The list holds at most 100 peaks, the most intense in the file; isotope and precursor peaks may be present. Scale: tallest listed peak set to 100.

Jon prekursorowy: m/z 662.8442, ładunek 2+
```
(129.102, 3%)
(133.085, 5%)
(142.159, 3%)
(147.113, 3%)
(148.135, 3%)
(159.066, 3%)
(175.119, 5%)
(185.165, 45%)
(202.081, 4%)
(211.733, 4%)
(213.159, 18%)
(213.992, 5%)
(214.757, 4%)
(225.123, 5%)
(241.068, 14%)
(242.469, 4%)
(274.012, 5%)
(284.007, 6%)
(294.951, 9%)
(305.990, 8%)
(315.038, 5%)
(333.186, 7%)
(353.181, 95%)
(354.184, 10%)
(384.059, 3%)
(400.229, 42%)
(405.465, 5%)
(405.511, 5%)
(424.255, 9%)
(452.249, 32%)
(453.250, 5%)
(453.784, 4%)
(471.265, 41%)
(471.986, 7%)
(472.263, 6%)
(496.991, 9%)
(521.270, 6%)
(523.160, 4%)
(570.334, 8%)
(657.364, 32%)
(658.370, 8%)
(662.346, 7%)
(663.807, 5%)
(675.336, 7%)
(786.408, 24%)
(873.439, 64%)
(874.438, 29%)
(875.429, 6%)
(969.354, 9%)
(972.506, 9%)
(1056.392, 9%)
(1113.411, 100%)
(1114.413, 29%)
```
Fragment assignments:
y1 +R: 175.12
y4 +PGA: 400.23
y5 +A: 471.27
y6 +V: 570.33
y7 +S: 657.36
y8 +E: 786.41
y9 +S: 873.44
y10 +V: 972.51
b2 +(pyro)-QL: 225.12
b3 +Q: 353.18
b4 +V: 452.25
b5-18: 521.27
a4: 424.26
b3 13C: 354.18
b4 13C: 453.25
y7 13C: 658.37
y9 13C: 874.44
What it could be:
1) (pyro)-QLQVSESVAPGAR - high, 99%
Share of listed intensity explained: 53%; Protein match: Protocadherin alpha-C2 (PCDHAC2, Q9Y5I4); Taxon: Homo sapiens; Neutral mass: 1323.674 Da

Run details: The sample was taken from Homo sapiens. MS2 fragmentation method: HCD.